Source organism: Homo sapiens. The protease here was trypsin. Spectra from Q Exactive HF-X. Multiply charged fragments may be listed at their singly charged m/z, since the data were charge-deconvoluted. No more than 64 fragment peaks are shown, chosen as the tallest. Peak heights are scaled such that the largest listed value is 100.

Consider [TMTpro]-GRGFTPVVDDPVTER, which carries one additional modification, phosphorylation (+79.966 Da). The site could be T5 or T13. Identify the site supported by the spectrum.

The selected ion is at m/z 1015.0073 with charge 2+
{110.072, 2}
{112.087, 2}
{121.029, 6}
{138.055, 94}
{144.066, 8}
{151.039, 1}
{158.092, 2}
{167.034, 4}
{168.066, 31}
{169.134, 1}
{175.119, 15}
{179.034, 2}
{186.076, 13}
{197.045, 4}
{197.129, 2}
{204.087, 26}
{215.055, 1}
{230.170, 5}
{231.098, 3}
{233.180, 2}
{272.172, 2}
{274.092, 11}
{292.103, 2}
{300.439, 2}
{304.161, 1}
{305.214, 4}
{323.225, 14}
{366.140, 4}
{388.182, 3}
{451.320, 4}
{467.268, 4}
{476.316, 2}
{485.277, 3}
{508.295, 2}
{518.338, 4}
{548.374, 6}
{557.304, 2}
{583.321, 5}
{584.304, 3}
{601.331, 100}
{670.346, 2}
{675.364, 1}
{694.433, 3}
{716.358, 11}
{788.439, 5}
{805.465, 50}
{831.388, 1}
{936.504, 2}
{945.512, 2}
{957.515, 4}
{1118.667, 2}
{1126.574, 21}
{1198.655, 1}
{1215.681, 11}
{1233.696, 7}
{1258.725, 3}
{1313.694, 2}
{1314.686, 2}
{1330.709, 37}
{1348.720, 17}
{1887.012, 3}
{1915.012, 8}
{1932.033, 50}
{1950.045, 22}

Fits T5, not T13: y5 at 601.331, y6 at 716.358 and y10 at 1126.574. The site is T5: [TMTpro]-GRGFT[Phospho]PVVDDPVTER.

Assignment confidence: near certain, 99%
Fragment annotation:
175.119  y1 +R
304.161  y2 +E
601.331  y5 +PVT
716.358  y6 +D
831.388  y7 +D
1126.574  y10 +PVV
518.338  b2 +[TMTpro]-GR
158.092  y1-NH3
388.182  y3-NH3
583.321  y5-H2O
584.304  y5-NH3
805.465  b5-H3PO4
1215.681  b9-H3PO4
1330.709  b10-H3PO4
112.087  imm R-NH3
305.214  cleaved tag